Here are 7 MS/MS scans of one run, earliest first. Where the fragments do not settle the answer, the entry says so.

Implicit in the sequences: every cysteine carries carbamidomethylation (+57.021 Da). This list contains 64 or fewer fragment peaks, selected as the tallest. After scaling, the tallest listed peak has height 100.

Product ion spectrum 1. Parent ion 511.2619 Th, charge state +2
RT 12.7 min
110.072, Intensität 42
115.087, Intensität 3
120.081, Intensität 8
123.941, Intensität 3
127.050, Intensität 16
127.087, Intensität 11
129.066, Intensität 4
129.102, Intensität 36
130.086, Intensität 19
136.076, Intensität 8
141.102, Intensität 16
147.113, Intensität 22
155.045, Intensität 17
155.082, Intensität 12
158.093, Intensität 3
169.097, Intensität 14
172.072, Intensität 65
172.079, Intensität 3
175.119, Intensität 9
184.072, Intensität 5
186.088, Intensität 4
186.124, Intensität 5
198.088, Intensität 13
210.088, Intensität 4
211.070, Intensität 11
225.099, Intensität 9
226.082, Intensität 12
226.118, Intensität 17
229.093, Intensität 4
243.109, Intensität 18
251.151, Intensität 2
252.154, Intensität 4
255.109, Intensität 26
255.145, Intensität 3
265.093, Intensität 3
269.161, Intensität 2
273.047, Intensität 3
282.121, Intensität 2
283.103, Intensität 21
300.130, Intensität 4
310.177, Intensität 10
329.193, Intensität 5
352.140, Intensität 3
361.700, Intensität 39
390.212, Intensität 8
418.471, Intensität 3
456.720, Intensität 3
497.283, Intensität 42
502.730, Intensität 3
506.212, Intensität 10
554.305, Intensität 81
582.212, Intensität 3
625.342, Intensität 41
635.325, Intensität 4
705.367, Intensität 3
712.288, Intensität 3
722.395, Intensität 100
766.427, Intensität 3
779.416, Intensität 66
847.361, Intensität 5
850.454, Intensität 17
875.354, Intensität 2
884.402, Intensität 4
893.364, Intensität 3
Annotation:
175.119: y1 +R
329.193: y3 +GP
497.283: y5 +PA
554.305: y6 +G
625.342: y7 +A
722.395: y8 +P
361.700: y8(2+)
779.416: y9 +G
390.212: y9(2+)
850.454: y10 +A
172.072: b2 +GN
243.109: b3 +A
300.130: b4 +G
158.093: y1-NH3
255.145: y2-NH3
705.367: y8-NH3
155.045: b2-NH3
225.099: b3-H2O
226.082: b3-NH3
282.121: b4-H2O
283.103: b4-NH3
127.087: GP-CO internal
129.066: AG internal
141.102: PA-CO internal
155.082: GP internal
169.097: PA internal
186.088: NA internal
226.118: AGP internal
Match: GNAGPAGPAGPR (confidence 0.99)
Modified residues: none
Calculated mass: 1020.5101 Da
Share of listed intensity explained: 68%
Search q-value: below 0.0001
Precursor neutral mass: 1020.509 Da
Cleavage: one end was not made by the enzyme

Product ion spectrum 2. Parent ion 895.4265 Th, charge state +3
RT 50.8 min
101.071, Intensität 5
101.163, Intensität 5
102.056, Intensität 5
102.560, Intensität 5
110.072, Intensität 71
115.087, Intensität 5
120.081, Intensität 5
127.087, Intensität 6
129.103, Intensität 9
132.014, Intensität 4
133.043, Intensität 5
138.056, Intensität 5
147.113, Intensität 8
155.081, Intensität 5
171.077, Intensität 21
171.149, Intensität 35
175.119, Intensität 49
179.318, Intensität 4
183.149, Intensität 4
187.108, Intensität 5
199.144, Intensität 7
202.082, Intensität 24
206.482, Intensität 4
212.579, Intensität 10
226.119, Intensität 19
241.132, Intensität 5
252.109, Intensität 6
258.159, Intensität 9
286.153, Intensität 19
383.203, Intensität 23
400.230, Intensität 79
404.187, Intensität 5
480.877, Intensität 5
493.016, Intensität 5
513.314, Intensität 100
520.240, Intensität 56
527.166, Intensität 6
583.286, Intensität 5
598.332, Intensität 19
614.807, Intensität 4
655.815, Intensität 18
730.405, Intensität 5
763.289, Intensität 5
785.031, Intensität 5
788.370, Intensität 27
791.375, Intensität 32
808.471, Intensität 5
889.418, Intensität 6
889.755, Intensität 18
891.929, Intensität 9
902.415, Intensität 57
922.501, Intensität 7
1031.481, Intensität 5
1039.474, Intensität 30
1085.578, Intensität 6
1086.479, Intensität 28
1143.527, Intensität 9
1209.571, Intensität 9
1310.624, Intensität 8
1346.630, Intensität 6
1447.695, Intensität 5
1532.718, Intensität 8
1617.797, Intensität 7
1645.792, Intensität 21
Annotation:
175.119: y1 +R
400.230: y3 +PQ
513.314: y4 +I
788.370: y6 +CD
902.415: y7 +N
1039.474: y8 +H
520.240: y8(2+)
1209.571: y10 +GL
1310.624: y11 +T
655.815: y11(2+)
199.144: b2 +VV
598.332: b5 +DQR
808.471: b7 +PI
922.501: b8 +N
1085.578: b9 +Y
1532.718: b13
1645.792: b14 +L
891.929: b15(2+) +H
1086.479: b18(2+) +NCD
286.153: y2-NH3
383.203: y3-NH3
171.149: a2
1617.797: a14
889.418: precursor-H2O(3+)
889.755: precursor-NH3(3+)
226.119: PQ internal
252.109: HN internal
527.166: HNCD internal
101.071: imm. Q
102.056: imm. E
110.072: imm. H
133.043: imm. C(cam)
Match: VVDQRPINYCETGLHNCDIPQR (confidence 0.99)
Modified residues: only the fixed ones
Calculated mass: 2683.2595 Da
Share of listed intensity explained: 76%
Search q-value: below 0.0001
Precursor neutral mass: 2683.258 Da
Cleavage: one end was not made by the enzyme

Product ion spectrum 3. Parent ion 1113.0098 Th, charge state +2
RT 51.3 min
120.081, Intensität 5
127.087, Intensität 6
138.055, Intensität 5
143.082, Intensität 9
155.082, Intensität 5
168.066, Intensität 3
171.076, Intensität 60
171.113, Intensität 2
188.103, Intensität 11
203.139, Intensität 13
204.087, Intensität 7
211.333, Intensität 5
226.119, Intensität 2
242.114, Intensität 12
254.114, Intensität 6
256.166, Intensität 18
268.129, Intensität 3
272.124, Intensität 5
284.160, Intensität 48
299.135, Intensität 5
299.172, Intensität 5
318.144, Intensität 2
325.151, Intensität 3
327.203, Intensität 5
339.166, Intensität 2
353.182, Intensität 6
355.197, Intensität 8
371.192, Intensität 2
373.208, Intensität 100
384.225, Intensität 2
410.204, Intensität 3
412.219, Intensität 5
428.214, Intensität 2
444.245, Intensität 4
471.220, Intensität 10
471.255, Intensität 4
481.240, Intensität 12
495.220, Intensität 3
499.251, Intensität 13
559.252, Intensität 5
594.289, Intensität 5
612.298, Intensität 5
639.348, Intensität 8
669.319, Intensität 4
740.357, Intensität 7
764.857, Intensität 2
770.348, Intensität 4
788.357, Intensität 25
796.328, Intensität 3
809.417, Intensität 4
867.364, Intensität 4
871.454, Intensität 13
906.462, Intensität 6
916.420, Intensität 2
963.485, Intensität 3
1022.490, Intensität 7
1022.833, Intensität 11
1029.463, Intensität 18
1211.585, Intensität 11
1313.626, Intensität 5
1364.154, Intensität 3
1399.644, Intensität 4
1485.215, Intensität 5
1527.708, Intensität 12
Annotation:
1211.585: y12
242.114: b3 +GSP
299.135: b4 +G
Match: GSPGPSGTPGDTGPPGLQGMP(ox)GER with an M+3 precursor (confidence 0.15); or GSPGPSGTPGDTGPP(ox)GLQGMPGER with an M+3 precursor (confidence 0.15); or none of these (confidence 0.70)
The doubt is over which residue is modified.
Precursor neutral mass: 2224.005 Da (M+3 peak)

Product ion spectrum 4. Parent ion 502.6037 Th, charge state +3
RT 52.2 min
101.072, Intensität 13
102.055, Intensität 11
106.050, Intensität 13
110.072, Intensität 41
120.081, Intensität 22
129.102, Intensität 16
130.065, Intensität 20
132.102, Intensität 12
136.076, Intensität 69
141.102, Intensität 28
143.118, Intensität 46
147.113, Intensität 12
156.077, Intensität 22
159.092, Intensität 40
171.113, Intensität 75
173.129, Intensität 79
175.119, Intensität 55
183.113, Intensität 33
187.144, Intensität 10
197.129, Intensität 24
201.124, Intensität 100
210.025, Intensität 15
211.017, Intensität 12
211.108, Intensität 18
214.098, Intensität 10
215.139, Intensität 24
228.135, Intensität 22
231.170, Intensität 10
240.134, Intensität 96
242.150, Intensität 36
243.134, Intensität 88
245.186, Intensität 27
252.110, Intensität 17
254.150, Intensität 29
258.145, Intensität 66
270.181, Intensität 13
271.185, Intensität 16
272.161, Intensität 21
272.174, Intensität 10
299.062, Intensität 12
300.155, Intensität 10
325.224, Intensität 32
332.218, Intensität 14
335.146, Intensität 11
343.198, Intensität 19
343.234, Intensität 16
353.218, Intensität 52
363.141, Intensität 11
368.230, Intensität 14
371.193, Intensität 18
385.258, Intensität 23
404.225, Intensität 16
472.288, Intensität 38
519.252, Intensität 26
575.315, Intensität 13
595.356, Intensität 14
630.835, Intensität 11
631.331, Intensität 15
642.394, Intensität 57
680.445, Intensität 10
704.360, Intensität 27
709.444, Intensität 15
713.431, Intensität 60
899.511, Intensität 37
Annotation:
175.119: y1 +R
385.258: y3 +PL
472.288: y4 +S
642.394: y6 +GI
713.431: y7 +A
899.511: y8 +W
228.135: b2 +LN
368.230: y3-NH3
630.835: y12-H2O(2+)
631.331: y12-NH3(2+)
211.108: b2-NH3
240.134: GIS-H2O internal
242.150: AGI internal
252.110: GGH internal
258.145: GIS internal
101.072: imm. Q
110.072: imm. H
159.092: imm. W
Match: LNQGGHWAGISPLR (confidence 0.99)
Modified residues: none
Calculated mass: 1504.7899 Da
Share of listed intensity explained: 36%
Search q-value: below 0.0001
Precursor neutral mass: 1504.789 Da
Cleavage: one end was not made by the enzyme

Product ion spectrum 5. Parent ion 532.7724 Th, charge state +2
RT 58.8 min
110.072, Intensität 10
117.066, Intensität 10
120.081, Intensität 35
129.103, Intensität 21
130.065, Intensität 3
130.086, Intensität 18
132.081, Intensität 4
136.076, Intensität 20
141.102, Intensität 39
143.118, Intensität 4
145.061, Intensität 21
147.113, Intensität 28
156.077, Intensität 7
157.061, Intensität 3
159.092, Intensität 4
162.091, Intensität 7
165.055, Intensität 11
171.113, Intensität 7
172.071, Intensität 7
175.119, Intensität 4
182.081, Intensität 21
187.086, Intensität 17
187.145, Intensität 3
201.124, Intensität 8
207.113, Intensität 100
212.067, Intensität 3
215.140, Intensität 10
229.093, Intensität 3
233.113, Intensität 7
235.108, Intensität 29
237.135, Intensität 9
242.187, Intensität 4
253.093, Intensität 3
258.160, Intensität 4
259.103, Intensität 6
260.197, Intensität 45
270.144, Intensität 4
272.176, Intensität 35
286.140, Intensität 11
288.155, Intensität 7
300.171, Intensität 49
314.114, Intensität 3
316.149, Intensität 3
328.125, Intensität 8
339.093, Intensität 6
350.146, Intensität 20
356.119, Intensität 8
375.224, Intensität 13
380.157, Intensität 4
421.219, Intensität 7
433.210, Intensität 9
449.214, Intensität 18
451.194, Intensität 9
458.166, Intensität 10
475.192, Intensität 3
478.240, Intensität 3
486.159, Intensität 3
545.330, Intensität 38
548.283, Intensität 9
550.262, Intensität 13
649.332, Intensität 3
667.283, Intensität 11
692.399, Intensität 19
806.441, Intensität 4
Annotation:
147.113: y1 +K
260.197: y2 +L
375.224: y3 +D
545.330: y5 +GL
692.399: y6 +F
806.441: y7 +N
145.061: b2 +SG
259.103: b3 +N
129.103: y1-H2O
130.086: y1-NH3
242.187: y2-H2O
356.119: b4-NH3
117.066: a2
286.140: GLD internal
433.210: FGLD internal
120.081: imm. F
Match: SGNNFGLDLK (confidence 0.99)
Modified residues: none
Calculated mass: 1063.5298 Da
Share of listed intensity explained: 34%
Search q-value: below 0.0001
Precursor neutral mass: 1063.530 Da
Cleavage: one end was not made by the enzyme

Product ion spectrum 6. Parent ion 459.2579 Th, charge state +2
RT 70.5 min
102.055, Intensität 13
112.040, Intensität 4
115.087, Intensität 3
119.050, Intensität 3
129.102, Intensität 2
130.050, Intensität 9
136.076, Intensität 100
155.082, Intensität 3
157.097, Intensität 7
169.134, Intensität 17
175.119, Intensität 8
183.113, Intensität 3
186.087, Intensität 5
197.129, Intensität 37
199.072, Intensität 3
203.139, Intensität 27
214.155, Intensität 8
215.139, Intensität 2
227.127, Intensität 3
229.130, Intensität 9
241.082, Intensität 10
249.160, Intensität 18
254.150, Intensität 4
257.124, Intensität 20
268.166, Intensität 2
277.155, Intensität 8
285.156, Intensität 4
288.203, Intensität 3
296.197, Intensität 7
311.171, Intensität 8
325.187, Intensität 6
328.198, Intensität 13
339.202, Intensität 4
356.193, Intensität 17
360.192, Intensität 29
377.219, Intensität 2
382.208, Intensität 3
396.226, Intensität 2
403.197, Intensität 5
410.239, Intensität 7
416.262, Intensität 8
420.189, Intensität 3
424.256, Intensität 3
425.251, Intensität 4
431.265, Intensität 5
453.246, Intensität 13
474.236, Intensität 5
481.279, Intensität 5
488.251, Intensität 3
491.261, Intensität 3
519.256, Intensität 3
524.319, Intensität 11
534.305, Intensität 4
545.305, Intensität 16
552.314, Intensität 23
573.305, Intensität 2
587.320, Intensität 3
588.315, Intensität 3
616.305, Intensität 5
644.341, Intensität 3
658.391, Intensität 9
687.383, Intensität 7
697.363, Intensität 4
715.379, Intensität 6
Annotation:
203.139: y2 +LA
157.097: b2 +VG
285.156: b4 +AG
356.193: b5 +A
453.246: b6 +P
552.314: b7 +V
715.379: b8 +Y
534.305: b7-H2O
697.363: b8-H2O
129.102: a2
328.198: a5
425.251: a6
524.319: a7
687.383: a8
186.087: GAG internal
257.124: GAGA internal
268.166: APV internal
325.187: GAPV internal
360.192: PVY internal
136.076: imm. Y
Match: VGAGAPVYLA (confidence 0.99)
Modified residues: none
Calculated mass: 916.5018 Da
Share of listed intensity explained: 51%
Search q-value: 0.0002
Precursor neutral mass: 916.501 Da
Cleavage: one end was not made by the enzyme

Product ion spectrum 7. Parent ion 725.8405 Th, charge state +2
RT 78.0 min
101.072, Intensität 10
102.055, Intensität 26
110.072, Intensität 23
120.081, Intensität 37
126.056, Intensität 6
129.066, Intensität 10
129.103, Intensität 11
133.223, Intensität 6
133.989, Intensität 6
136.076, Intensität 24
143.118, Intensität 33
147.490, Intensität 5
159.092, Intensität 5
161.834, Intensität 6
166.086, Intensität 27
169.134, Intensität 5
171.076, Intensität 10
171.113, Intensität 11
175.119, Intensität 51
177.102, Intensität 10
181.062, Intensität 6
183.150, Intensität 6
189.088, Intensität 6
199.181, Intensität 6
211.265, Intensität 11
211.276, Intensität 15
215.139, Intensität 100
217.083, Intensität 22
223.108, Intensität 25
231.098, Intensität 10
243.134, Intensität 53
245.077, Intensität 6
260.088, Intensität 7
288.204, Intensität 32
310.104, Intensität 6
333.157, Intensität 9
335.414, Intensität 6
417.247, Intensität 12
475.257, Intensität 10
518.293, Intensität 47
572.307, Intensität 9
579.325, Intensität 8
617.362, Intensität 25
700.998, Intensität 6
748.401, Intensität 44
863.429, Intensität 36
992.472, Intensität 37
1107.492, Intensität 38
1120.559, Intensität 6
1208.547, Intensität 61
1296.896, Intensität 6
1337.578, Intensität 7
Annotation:
175.119: y1 +R
288.204: y2 +I
417.247: y3 +E
518.293: y4 +T
617.362: y5 +V
748.401: y6 +M
863.429: y7 +D
992.472: y8 +E
1107.492: y9 +D
1208.547: y10 +T
1337.578: y11 +E
243.134: b2 +LE
215.139: a2
189.088: TD-CO internal
217.083: TD internal
231.098: ET internal
245.077: DE internal
102.055: imm. E
Match: LETDEDMVTEIR (confidence 0.99)
Modified residues: none
Calculated mass: 1449.6657 Da
Share of listed intensity explained: 61%
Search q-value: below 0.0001
Precursor neutral mass: 1449.666 Da
Cleavage: one end was not made by the enzyme

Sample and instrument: The sample was prepared from Homo sapiens. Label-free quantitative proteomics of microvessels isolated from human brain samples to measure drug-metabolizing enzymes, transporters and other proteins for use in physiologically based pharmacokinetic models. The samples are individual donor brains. Experimental condition: material: brain microvessels; extract: tryptic peptides (FASP). Digest: trypsin. Fragmentation was carried out by HCD, with Q Exactive HF as the instrument.